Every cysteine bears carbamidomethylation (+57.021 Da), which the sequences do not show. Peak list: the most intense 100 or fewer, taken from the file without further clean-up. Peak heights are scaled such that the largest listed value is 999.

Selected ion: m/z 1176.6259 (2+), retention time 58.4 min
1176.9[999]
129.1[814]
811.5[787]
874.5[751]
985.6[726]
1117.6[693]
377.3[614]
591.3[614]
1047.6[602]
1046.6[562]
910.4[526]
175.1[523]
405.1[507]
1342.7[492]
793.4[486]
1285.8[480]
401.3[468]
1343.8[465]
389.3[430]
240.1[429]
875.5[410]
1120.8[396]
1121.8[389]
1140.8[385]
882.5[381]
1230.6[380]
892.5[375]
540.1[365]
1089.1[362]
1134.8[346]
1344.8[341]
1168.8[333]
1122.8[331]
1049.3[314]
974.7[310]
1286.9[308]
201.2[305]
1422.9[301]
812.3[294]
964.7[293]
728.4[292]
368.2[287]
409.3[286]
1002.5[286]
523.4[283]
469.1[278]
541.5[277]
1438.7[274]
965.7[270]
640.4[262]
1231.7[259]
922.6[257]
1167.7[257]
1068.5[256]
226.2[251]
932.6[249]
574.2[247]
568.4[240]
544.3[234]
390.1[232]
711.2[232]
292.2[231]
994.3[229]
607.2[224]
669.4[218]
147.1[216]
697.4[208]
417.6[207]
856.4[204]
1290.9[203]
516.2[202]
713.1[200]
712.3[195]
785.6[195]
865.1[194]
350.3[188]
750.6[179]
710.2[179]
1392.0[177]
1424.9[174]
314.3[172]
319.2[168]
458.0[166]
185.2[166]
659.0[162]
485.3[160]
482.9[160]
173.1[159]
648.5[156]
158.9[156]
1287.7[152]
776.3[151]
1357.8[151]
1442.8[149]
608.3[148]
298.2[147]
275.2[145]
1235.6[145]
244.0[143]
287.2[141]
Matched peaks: y1 = 147.1, y2 = 275.2, y3 = 389.3, y5 = 591.3, y8 = 874.5, y9 = 1002.5, y10 = 1117.6, y11 = 1230.6, y12 = 1343.8, y13 = 1442.8, y17++ = 974.7, b2 = 201.2, b4 = 405.1, b5 = 568.4, b7 = 811.5, b8 = 910.4, b11 = 1235.6, y8-H2O = 856.4, y13-H2O = 1424.9, b3-H2O = 240.1, b7-H2O = 793.4, b8-H2O = 892.5, a2 = 173.1, precursor-H2O++ = 1167.7, b7 M+1 = 812.3, y8 M+1 = 875.5, y11 M+1 = 1231.7, y12 M+1 = 1344.8
Sequences that fit:
1. VTGFYKDVVLLDQPSVSDNKK (high)
Formula: C106H170N26O34
Precursor error: -0.0 ppm
Share of listed intensity explained: 33%
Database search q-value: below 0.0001
Protein's organism: Mycolicibacterium smegmatis
Order not shown by the fragments: V1-T2, G3-F4, K6-D7, P14-V16, S17-D18

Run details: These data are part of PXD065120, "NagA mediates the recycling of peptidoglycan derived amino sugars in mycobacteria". The analysed material came from Mycolicibacterium smegmatis. Digestion of the proteins employed trypsin. The mass spectrometer was Orbitrap Fusion. Fragment m/z values are accurate only to about 0.5.